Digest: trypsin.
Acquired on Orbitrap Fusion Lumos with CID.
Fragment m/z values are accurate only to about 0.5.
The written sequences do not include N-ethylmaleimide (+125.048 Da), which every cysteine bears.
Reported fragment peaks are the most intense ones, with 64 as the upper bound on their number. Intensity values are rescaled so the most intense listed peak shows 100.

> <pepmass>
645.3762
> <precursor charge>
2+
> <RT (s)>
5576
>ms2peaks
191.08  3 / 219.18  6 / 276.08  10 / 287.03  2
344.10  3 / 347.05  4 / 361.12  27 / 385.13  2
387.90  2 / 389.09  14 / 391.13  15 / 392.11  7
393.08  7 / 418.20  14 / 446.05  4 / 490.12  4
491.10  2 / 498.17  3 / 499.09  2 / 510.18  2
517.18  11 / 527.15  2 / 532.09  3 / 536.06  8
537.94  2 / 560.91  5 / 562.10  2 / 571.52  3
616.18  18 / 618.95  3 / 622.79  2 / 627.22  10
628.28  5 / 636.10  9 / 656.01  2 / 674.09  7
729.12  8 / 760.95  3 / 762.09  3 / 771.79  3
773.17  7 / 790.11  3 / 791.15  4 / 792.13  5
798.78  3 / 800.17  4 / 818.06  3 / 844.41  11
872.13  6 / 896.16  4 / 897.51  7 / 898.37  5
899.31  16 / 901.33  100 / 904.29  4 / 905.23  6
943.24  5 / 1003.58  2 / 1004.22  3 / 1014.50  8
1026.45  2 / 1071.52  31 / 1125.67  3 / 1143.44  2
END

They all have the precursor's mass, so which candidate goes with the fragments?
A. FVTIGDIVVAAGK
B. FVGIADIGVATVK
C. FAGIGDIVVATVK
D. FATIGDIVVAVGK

Option C. Matches among the b and y ions: 2 for A, 9 for B, 21 for C and 8 for D.

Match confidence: 99%
Peak assignments:
191.08	a2
276.08	b3
347.05	y3
361.12	a4
389.09	b4
418.20	y4
446.05	b5
517.18	y5
616.18	y6
636.10	prec-H2O++
674.09	b7
773.17	b8
844.41	y8
901.33	y9
943.24	b10
1014.50	y10
1026.45	b11-H2O
1071.52	y11
1143.44	b12